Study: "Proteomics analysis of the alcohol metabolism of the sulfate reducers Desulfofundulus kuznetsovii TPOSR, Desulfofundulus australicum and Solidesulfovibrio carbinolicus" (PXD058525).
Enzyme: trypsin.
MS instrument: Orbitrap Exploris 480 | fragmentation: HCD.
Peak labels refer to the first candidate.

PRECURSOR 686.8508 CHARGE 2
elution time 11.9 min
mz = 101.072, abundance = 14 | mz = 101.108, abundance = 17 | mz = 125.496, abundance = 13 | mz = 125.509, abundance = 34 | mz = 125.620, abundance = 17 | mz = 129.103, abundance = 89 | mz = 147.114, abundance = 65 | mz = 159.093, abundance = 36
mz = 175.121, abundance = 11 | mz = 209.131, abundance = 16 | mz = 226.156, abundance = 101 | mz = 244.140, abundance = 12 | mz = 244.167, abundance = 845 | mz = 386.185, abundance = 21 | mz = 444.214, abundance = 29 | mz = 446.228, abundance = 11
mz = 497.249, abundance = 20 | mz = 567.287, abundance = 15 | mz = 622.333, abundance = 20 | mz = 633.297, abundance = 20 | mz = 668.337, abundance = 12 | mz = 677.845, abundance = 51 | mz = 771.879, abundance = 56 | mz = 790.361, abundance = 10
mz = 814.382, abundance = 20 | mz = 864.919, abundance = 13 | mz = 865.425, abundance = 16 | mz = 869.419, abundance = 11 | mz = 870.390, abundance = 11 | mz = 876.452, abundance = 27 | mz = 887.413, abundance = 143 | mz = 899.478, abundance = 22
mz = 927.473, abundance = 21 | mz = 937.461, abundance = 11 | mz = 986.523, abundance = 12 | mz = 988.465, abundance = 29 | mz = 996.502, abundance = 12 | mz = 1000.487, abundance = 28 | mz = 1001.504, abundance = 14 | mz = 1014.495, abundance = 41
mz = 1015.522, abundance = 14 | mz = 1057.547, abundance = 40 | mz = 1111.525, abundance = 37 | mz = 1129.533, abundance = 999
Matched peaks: 101.108 Imm-K, 129.103 y1-H2O, 147.114 y1, 226.156 y2-H2O, 244.167 y2, 446.228 y4, 497.249 b5, 622.333 y12++, 677.845 parent-H2O++, 814.382 b8, 876.452 y8, 899.478 a9, 927.473 b9, 996.502 b10-H2O, 1015.522 y9-NH3, 1111.525 b11-H2O, 1129.533 b11
Interpretation: EGGPRPGYLSDPK
Reliability: near certain
PTMs: none
Molecular formula: C60H93N17O20
Cleavages seen: 6 of 12
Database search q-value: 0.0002
Protein match: Ribosomal methyltransferase (C3Y92_08205, A0A4P6HJ50)
Residues: 66-78
Apparently also in the isolation window: WAQTPPDEKTNS, 2+, precursor 687.32. Ions: 386.185 b3, 790.361 y7, 887.413 y8, 988.465 y9